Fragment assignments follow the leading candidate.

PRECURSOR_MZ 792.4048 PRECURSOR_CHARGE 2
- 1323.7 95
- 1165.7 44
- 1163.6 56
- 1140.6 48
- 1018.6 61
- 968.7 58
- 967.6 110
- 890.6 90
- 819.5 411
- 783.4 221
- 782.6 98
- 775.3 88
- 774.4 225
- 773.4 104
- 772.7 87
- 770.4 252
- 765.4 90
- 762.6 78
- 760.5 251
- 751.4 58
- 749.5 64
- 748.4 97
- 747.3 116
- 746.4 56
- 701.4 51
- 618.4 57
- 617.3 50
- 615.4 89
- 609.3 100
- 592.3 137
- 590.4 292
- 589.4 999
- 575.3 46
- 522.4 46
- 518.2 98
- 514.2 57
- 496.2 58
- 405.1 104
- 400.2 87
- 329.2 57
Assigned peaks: 522.4 (y4); 592.3 (y5-NH3); 609.3 (y5); 747.3 (b7-H2O); 765.4 (b7); 783.4 (parent-H2O++); 819.5 (y7); 890.6 (y8); 1018.6 (y9); 1163.6 (b11); 1165.7 (y10); 1323.7 (y12)
Top hit: LM[Oxidation]GTM[Oxidation]QAPISTFVR (confident)
Molecular formula: C68H114N18O21S2; Monoisotopic mass: 1582.7847 Da; Precursor mass error: +6.5 ppm; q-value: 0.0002; From protein: Large ribosomal subunit protein uL10 (rplJ, A0A1E7YQY2); Residues: 138-151; Measured neutral mass: 1582.795 Da

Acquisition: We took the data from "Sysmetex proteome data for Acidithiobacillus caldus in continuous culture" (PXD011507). Sampled organism(s): Acidithiobacillus caldus. Reference proteome of the acidophilic sulfur-oxidising bacterium Acidithiobacillus caldus grown axenically in continuous culture, part of a biomining project studying planktonic and biofilm cells of single and mixed acidophile cultures on chalcopyrite. Experimental condition: strain: DSM 8584; genome: GCF_000175575.2; setting: axenic continuous culture, 38 °C; medium: Mackintosh basal salt medium with 5 mM potassium tetrathionate, pH 2.0. enzyme=trypsin. How were the spectra acquired? On LTQ Orbitrap Elite, using CID. The fragment scans are low resolution (about ±0.5 m/z).